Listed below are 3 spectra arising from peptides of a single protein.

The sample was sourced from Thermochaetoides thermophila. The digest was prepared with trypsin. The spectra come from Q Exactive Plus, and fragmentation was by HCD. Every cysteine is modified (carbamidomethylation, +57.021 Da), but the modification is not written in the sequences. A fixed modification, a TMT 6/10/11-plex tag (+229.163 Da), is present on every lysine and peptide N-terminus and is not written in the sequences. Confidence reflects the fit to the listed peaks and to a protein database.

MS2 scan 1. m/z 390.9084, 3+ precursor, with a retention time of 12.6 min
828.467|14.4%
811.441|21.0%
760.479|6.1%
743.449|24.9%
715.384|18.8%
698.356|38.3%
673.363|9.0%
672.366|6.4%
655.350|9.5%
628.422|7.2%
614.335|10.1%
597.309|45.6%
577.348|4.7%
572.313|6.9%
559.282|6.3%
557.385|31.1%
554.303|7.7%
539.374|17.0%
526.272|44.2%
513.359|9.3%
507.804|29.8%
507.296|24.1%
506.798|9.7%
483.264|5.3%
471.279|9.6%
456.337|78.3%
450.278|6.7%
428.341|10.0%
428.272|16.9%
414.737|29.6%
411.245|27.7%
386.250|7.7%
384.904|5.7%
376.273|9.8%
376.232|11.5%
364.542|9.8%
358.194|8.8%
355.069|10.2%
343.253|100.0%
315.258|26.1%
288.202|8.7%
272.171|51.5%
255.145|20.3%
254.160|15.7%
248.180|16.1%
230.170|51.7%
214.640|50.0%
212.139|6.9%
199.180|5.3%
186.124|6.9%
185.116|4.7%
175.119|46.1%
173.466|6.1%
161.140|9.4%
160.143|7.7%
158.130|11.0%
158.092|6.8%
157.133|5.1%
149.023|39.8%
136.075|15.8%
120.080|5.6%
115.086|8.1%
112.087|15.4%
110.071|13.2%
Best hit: LLTADRPR
Match probability: 99%
Assignments: b1 343.253, b2 456.337, tag ion 230.170, y2 272.171, y3 2+ 214.640, y1 175.119, y5-NH3 597.309, y4-NH3 526.272, y6-NH3 698.356, b3 557.385, y7 2+ 414.737, y3-NH3 411.245, a1 315.258, b5 743.449, y7-NH3 811.441, y2-NH3 255.145, y6 715.384, b3-H2O 539.374, y3 428.272, y2-H2O 254.160, immonium R-NH3 112.087, y7 828.467, y5 614.335, a2 428.341, y6 2+ 358.194, b4 628.422, y1-NH3 158.092, b6 2+ 450.278, parent-H2O 3+ 384.904

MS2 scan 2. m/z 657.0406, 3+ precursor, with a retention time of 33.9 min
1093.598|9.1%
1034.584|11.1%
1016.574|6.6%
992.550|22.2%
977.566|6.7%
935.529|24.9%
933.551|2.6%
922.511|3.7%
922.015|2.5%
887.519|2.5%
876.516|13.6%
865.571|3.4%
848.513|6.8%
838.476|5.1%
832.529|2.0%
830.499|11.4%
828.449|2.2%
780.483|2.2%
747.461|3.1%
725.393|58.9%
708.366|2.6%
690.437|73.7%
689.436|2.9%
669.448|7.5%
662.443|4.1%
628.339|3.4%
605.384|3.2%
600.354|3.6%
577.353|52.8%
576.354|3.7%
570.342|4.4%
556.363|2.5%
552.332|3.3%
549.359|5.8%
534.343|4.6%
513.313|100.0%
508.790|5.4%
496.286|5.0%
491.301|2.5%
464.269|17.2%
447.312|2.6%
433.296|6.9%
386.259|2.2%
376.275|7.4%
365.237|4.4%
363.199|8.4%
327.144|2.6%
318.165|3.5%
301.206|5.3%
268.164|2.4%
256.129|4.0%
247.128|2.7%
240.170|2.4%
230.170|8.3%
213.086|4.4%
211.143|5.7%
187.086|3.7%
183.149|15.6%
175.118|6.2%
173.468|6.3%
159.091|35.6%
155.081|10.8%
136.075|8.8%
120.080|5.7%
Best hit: AYIIWTGPLPDPLQR
Match probability: 99%
Assignments: y4 513.313, b4 690.437, y6 725.393, b3 577.353, immonium W 159.091, y8 935.529, y9 992.550, b2 464.269, internal PL-CO 183.149, b5 876.516, b7 1034.584, internal GP 155.081, y10 1093.598, immonium Y 136.075, y6 2+ 363.199, tag ion 230.170, b6 977.566, b7-H2O 1016.574, y1 175.118, a3 549.359, internal PL 211.143, b1 301.206, y7 838.476, y4-NH3 496.286, internal PD 213.086, a4 662.443, internal TGP 256.129, y5 628.339, y6-NH3 708.366, internal GPL 268.164

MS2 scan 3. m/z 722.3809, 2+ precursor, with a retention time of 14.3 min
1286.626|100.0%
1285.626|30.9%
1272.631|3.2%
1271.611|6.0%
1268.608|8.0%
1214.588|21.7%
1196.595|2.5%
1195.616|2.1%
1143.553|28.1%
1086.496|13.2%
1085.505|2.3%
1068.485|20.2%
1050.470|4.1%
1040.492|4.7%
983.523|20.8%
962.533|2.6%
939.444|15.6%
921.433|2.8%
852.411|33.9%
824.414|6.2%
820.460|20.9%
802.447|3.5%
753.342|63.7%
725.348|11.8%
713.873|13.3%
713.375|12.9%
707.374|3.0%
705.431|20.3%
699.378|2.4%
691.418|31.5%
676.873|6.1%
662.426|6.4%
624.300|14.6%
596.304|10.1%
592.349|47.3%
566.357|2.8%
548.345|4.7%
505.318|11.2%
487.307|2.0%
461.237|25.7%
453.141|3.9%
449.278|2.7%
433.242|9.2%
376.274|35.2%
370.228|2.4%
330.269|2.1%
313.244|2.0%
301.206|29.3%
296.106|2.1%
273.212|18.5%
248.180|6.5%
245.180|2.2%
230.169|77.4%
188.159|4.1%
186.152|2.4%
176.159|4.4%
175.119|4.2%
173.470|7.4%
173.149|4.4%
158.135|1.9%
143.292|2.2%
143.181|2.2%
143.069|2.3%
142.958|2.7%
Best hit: ACYEVSEK
Match probability: 99%
Assignments: tag ion 230.169, b4 753.342, y3 592.349, y1 376.274, b5 852.411, y4 691.418, b1 301.206, y7 1143.553, b2 461.237, y5 820.460, y6 983.523, b7 1068.485, a1 273.212, b6 939.444, b3 624.300, parent-NH3 2+ 713.873, parent-H2O 2+ 713.375, a4 725.348, y2 505.318, a3 596.304, a2 433.242, a5 824.414, a7 1040.492, b7-H2O 1050.470, internal CYE 453.141, y5-H2O 802.447, b6-H2O 921.433, y2-H2O 487.307

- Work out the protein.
  2,5-diamino-6-ribosylamino-4(3H)-pyrimidinone 5'-phosphate reductase (CTHT_0033310, G0S5K8, Chaetomium thermophilum).

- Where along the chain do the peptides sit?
  AYIIWTGPLPDPLQR (490-504), ACYEVSEK (972-979), LLTADRPR (1003-1010).

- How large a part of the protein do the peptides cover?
  The covered part amounts to 31 of 1122 residues (3%).